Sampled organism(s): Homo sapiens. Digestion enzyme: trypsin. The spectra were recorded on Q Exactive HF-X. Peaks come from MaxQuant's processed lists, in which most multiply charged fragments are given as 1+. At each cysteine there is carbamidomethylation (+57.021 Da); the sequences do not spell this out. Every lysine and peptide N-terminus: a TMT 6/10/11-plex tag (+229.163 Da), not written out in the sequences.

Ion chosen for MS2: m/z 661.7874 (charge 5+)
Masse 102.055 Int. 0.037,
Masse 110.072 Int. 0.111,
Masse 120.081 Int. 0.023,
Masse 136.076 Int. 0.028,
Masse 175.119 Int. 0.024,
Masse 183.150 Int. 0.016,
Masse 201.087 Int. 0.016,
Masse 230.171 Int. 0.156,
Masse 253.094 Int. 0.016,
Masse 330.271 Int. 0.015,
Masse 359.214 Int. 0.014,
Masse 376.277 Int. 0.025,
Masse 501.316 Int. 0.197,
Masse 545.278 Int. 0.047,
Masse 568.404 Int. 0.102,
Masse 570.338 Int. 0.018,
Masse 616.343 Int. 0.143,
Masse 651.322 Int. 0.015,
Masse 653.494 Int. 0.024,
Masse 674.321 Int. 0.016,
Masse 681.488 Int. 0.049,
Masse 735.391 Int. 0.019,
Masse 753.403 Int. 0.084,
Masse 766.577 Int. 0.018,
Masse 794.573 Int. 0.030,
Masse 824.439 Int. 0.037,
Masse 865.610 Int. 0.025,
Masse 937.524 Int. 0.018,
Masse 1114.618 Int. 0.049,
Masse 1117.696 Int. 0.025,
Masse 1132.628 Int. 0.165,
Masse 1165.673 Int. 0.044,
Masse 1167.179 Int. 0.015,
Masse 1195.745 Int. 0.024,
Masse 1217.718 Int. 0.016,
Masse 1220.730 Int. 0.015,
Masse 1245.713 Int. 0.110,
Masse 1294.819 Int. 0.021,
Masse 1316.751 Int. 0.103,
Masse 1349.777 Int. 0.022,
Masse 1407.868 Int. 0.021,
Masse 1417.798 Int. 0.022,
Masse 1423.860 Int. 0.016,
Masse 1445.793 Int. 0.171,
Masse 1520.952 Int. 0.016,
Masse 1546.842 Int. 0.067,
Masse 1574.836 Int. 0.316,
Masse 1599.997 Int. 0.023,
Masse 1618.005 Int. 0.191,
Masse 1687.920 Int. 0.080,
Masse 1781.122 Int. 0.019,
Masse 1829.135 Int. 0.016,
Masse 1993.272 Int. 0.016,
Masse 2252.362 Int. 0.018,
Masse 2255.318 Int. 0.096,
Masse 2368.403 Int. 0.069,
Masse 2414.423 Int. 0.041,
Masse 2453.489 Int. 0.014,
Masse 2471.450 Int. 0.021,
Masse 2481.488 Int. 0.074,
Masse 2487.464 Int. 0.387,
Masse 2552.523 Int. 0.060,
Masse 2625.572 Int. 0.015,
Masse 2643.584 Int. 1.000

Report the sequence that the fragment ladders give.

From precursor m/z 661.7874 and charge 5+, the neutral mass comes to 3303.901 Da.

y fragments, read from the C-terminus, starting with one water and one proton (19.018):
y1 175.119: +156.101 = R
y 501.316: +326.197 = a stretch that the mass alone does not identify
y 616.343: +115.027 = a mass that would fit D
y 753.403: +137.060 = H
y 824.439: +71.036 = A
y 937.524: +113.085 = L/I
y 1407.868: +470.344 = perhaps K(+229.16) + L/I (order unknown)
y 1520.952: +113.084 = L/I
y 1618.005: +97.053 = P
Whole peptide (MH+) minus the last y ion: 1686.90 = a stretch that the mass alone does not identify

With a proton (1.007) as the starting point, the b ladder from the N-terminus reads:
b1 359.214: +358.207 = E with the terminal +229.16
b 545.278: +186.064 = perhaps W, or A + D, or E + G (order unknown)
b 674.321: +129.043 = E
b 1132.628: +458.307 = perhaps K(+229.16) + T (order unknown)
b 1245.713: +113.085 = L/I
b 1316.751: +71.038 = A
b 1445.793: +129.042 = E
b 1574.836: +129.043 = E
b 1687.920: +113.084 = L/I
b 2255.318: +567.398 = a stretch that the mass alone does not identify
b 2368.403: +113.085 = L/I
b 2481.488: +113.085 = L/I
b 2552.523: +71.035 = A

Between the cleavages of b 2255.318 and y 1407.868, by the precursor mass: 357.27 = K(+229.16)

The steps fix E<gap 186.064>E<gap 458.307>LAEELPLKLLAH<gap 115.027><gap 326.197>R, where a mass stands for residues that they leave open. I and L are not distinguished.

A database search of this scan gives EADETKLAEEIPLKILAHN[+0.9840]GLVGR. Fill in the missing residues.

186.064: AD, 186.064 by calculation
458.307: TK[+229.1629], 458.306 by calculation
115.027: N[+0.9840], 115.027 by calculation
326.197: GLVG, 326.195 by calculation
The peptide's calculated mass is 3303.901 Da.

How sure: high, 99%
Explained peaks: imm. E 102.055, imm. H 110.072, y1 175.119, int AE 201.087, whole tag 230.171, int HN[+0.9840] 253.094, b1 359.214, y5 501.316, b3 545.278, int PLK 568.404, y6 616.343, b4 674.321, int IPLK 681.488, y7 753.403, int PLKIL 794.573, y8 824.439, int PLKILA 865.610, y9 937.524, b6-H2O 1114.618, b6 1132.628, a7 1217.718, b7 1245.713, b8 1316.751, y11 1407.868, a9 1417.798, b9 1445.793, y12 1520.952, a10 1546.842, b10 1574.836, y13 1618.005, b11 1687.920, b14 2255.318, b15 2368.403, a16 2453.489, b16 2481.488, b17 2552.523